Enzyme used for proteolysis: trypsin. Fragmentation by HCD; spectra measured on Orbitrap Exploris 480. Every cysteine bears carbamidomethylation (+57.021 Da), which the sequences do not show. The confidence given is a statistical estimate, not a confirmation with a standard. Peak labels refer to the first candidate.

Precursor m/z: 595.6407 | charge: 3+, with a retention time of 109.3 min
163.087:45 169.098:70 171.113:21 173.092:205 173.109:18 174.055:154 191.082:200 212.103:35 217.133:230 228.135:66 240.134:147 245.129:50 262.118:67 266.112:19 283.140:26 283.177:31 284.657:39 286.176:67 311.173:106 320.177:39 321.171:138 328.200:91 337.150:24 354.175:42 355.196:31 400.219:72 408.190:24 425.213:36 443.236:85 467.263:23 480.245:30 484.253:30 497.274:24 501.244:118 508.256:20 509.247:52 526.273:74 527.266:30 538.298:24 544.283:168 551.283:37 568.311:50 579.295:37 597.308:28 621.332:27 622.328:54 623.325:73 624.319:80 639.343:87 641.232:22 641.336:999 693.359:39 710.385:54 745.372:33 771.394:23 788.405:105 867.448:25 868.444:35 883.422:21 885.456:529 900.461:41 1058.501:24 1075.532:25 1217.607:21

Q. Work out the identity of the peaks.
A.
- y4, 443.236
- y5 +T, 544.283
- y6 +P, 641.336
- y6²⁺, 321.171
- y7 +F, 788.405
- y8 +P, 885.456
- y9 +W[Trp->Kynurenin], 1075.532
- y11 +AA, 1217.607
- y13²⁺ +PA, 693.359
- b2 +TA, 173.092
- b3 +L, 286.176
- b4 +N, 400.219
- b5 +P, 497.274
- b6 +A, 568.311
- b7 +A, 639.343
- b8 +A, 710.385
- b9 +W[Trp->Kynurenin], 900.461
- y5-H2O, 526.273
- y5-NH3, 527.266
- y6-H2O, 623.325
- y6-NH3, 624.319
- y8-H2O, 867.448
- y8-NH3, 868.444
- y9-NH3, 1058.501
- b5-NH3, 480.245
- b6-NH3, 551.283
- b7-H2O, 621.332
- b7-NH3, 622.328
- b9-NH3, 883.422
- int. PA, 169.098
- int. NP, 212.103
- int. PF-CO, 217.133
- int. LN, 228.135
- int. PAA, 240.134
- int. PF, 245.129
- int. AW[Trp->Kynurenin], 262.118
- int. NPA, 283.140
- int. PAAA, 311.173
- int. NPAA, 354.175
- int. PAAAW[Trp->Kynurenin], 501.244

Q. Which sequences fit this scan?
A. TALNPAAAW[Trp->Kynurenin]PFPTGNRP
Probability correct: 90%
Close rivals: -

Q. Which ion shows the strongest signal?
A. m/z 641.336 = y6; the last 6 residues (PTGNRP), charge 1+.

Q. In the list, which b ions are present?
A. b2, b3, b4, b5, b6, b7, b8 and b9.

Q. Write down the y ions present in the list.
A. y4, y5, y6, y7, y8, y9, y11 and y13.

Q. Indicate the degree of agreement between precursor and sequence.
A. Against the calculated m/z of 595.6408, the error is -0.2 ppm.